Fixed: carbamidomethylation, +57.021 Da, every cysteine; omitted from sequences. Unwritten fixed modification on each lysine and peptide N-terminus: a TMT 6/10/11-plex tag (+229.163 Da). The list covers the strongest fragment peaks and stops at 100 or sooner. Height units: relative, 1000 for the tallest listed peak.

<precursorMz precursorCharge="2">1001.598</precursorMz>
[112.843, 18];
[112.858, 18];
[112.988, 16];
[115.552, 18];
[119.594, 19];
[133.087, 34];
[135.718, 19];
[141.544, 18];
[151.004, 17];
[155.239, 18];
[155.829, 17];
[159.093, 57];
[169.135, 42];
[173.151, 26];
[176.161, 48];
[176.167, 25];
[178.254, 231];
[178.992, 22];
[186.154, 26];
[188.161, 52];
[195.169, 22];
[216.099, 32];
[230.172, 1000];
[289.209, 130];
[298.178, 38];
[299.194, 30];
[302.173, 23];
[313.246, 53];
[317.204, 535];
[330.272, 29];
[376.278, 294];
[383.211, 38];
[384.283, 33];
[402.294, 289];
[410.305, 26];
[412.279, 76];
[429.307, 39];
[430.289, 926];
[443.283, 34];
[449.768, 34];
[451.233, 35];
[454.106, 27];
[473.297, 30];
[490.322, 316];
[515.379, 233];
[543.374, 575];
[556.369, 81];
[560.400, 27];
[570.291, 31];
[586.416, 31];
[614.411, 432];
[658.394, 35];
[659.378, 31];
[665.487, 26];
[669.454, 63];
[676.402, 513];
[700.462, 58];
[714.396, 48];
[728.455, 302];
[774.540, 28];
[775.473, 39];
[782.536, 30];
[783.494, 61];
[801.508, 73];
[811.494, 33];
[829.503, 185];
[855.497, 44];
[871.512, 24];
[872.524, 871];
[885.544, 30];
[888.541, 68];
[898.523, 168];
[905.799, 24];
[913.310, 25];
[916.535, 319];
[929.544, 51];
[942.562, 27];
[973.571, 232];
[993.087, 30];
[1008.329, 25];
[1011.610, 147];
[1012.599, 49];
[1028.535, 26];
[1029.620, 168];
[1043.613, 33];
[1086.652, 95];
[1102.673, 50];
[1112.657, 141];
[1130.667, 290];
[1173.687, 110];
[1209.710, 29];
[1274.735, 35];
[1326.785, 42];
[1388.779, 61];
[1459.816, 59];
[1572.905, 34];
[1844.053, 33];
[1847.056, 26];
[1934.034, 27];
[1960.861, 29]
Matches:
1) SLIANTSLTPVWNK [confident]
Modifications: only the fixed ones; Monoisotopic mass: 2001.1665 Da; Share of listed intensity explained: 84%; Bond coverage: 13 of 13; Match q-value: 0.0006; Protein: GTPase HflX (hflX, B8FWD8); Location: 512-525; Precursor neutral mass: 2001.181 Da; Order not fixed by the main ion series: none
Assignments:
376.278 y1
490.322 y2
676.402 y3
775.473 y4
872.524 y5
973.571 y6
1086.652 y7
1173.687 y8
1274.735 y9
1388.779 y10
1459.816 y11
1572.905 y12
317.204 b1
430.289 b2
543.374 b3
614.411 b4
728.455 b5
829.503 b6
916.535 b7
1029.620 b8
1130.667 b9
1326.785 b11
473.297 y2-NH3
658.394 y3-H2O
659.378 y3-NH3
855.497 y5-NH3
412.279 b2-H2O
811.494 b6-H2O
898.523 b7-H2O
1011.610 b8-H2O
1012.599 b8-NH3
1112.657 b9-H2O
1209.710 b10-H2O
289.209 a1
402.294 a2
515.379 a3
586.416 a4
700.462 a5
801.508 a6
888.541 a7
1102.673 a9
993.087 p-NH3^2
216.099 internal NT
298.178 internal TPV
302.173 internal TSL
383.211 internal PVW
159.093 W immonium
230.172 intact tag

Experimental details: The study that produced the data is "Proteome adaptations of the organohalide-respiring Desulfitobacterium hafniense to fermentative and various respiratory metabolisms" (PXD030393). The sample was sourced from Desulfitobacterium hafniense DCB-2. Sample conditions: strain: DCB-2; material: cells; extract: OFF-Gel peptide fraction; fraction: 12. Protease for the digest: trypsin. Instrument: Orbitrap Fusion Lumos, HCD.